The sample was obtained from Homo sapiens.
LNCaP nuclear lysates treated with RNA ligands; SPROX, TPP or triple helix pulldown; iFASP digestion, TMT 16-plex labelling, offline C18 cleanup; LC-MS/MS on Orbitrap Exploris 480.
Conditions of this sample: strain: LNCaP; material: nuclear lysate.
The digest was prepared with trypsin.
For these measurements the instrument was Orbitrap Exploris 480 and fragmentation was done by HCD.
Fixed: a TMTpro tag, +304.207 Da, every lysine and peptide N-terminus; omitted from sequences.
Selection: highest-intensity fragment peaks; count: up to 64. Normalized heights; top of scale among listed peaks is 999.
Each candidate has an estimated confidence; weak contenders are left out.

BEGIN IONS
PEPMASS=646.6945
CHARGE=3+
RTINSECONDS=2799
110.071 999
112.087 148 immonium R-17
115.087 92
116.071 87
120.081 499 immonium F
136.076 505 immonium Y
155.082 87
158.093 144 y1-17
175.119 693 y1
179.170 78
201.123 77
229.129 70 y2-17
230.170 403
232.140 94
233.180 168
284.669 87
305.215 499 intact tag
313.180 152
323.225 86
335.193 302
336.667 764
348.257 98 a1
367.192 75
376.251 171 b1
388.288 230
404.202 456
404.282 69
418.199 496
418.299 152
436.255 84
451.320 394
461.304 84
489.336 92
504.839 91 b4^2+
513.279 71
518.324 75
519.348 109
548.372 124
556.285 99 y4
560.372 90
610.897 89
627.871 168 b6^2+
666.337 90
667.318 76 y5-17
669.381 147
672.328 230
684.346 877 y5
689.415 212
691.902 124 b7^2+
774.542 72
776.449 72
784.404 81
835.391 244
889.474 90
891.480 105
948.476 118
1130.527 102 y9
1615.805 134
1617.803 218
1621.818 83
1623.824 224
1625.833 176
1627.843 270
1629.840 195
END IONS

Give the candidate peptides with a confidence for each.
AKSLMDQYFAR
Match probability: 0.99

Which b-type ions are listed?
b1, b4, b6 and b7.